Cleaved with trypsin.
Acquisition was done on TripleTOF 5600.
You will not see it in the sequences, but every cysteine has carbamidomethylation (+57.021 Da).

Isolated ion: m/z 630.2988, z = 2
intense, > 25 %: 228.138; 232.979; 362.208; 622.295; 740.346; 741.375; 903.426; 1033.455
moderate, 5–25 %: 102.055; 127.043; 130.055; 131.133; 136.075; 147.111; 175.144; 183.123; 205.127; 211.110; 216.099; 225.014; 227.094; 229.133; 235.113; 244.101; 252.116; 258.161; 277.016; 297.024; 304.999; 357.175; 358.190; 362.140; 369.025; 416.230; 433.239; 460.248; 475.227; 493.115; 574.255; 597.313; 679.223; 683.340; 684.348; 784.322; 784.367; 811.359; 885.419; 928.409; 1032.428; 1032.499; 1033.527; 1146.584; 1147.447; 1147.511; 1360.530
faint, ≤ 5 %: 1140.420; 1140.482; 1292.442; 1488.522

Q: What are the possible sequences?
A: LNEYGSYASQK
P(correct): 99%

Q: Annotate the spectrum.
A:
147.11 → y1 +K
362.21 → y3 +SQ
433.24 → y4 +A
683.34 → y6 +SY
740.35 → y7 +G
903.43 → y8 +Y
228.14 → b2 +LN
357.18 → b3 +E
885.42 → y8-H2O
211.11 → b2-NH3
102.06 → imm(E)
136.08 → imm(Y)

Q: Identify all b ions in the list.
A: b2 and b3.